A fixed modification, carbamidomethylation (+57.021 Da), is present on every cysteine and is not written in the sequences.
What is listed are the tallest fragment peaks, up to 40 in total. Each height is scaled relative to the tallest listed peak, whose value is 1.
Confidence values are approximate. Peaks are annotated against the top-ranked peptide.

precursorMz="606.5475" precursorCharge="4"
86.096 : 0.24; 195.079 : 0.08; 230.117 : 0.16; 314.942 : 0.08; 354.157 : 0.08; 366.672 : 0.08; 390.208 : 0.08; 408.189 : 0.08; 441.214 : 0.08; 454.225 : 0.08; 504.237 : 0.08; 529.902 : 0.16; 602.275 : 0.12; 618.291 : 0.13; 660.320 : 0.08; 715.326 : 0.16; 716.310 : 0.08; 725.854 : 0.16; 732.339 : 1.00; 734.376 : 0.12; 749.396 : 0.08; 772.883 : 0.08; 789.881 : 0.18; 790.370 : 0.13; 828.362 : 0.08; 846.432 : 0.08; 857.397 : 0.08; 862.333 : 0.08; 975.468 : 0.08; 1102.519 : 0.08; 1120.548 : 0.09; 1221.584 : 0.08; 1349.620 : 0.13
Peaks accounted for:
- 732.339: y(6)
- 86.096: imm(L/I)
- 789.881: b(13)^2+
- 230.117: b(2)
- 715.326: y(6)-NH3
- 725.854: b(12)^2+
- 618.291: y(5)
- 441.214: b(4)-H2O
- 366.672: y(6)^2+
- 390.208: y(3)
- 846.432: b(14)^2+
Sequences that fit:
- TQTQLQQQHLEN[Deamidated]QINNNSQR, probability 0.30
- TQTQLQQQ[Deamidated]HLENQINNNSQR, probability 0.15
- TQTQLQQ[Deamidated]QHLENQINNNSQR, probability 0.15
- TQTQLQ[Deamidated]QQHLENQINNNSQR, probability 0.15
Too few site-determining ions to place the modification firmly.

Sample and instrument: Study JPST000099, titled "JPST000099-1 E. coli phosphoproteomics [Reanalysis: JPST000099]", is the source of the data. The sample analysed here came from Escherichia coli. The digest was prepared with trypsin. Spectrometer: TripleTOF 5600.